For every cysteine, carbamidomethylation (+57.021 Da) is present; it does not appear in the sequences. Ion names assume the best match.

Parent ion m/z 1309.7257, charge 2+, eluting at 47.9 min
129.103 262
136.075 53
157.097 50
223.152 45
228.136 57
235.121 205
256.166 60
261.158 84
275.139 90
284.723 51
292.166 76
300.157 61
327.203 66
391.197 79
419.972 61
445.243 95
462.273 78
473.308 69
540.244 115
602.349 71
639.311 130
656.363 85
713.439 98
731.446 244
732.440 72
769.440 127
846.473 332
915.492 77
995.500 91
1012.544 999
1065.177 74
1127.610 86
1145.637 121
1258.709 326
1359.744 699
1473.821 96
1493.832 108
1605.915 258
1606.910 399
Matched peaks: y2 261.158; y4 473.308; y5 602.349; y8 915.492; y9 1012.544; y12 1359.744; b2 157.097; b3 256.166; b4 327.203; b7 731.446; b8 846.473; b11 1145.637; b12 1258.709; b15 1605.915; b7-H2O 713.439; b11-H2O 1127.610; a2 129.103; internal-LN 228.136; internal-PH 235.121; internal-YK 292.166; internal-GEI 300.157; internal-GVAY 391.197; internal-VAYK 462.273; internal-PANQE 540.244; internal-PANQEV 639.311; Imm-Y 136.075; b15 iso1 1606.910
Suggested sequence: VGVAYKLDGEIIPHIPANQEVLNK selected as M+1 - 0.90
Modified residues: none
Intensity explained: 84%
Backbone bonds with an ion: 12 of 23
Protein match: Adenylosuccinate synthetase isozyme 2 (ADSS2, P30520)
Location: 374-397
Observed mass: 2617.437 Da (M+1 peak)
Order not fixed by the main ion series: V1-G2, Y5-L7, G9-I11, P13-I15, A17-Q19, V21-L22, N23-K24

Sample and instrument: In terms of species, the sample is from Homo sapiens. Proteolysis was carried out with trypsin. Dissociation method: HCD.